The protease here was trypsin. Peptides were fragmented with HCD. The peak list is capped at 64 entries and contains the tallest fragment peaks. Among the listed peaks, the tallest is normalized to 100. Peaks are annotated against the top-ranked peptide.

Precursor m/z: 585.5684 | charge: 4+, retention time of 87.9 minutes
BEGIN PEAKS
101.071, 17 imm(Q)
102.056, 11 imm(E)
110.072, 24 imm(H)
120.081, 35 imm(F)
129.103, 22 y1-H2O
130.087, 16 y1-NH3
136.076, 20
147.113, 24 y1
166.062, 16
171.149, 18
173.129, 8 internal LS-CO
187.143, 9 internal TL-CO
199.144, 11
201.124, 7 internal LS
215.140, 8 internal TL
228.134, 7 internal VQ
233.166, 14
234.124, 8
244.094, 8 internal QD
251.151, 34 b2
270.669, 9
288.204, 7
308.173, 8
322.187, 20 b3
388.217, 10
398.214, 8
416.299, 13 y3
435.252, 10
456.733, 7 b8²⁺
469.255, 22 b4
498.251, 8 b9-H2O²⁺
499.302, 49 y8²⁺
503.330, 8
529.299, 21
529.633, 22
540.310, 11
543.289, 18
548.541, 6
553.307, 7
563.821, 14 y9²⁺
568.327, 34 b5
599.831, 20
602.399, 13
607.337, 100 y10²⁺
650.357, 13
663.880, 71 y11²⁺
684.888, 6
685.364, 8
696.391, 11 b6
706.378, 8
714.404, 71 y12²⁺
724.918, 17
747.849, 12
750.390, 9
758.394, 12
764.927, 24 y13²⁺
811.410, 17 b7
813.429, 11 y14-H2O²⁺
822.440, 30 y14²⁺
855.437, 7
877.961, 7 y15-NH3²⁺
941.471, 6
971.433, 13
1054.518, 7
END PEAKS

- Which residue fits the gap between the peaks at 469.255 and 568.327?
  The interval measures 99.072 and matches valine (V), residue mass 99.068.

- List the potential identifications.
  1. IHAFVQDTTLSEPRQAEIRK (99%)

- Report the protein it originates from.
  Cap-specific mRNA (nucleoside-2'-O-)-methyltransferase 1 (CMTR1, Q8N1G2), residues 514 to 533.

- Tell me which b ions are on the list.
  b2, b3, b4, b5, b6, b7 and b8.

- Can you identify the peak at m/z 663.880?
  m/z 663.880 is assigned as y11²⁺, that is, the last 11 residues (LSEPRQAEIRK), charge 2+.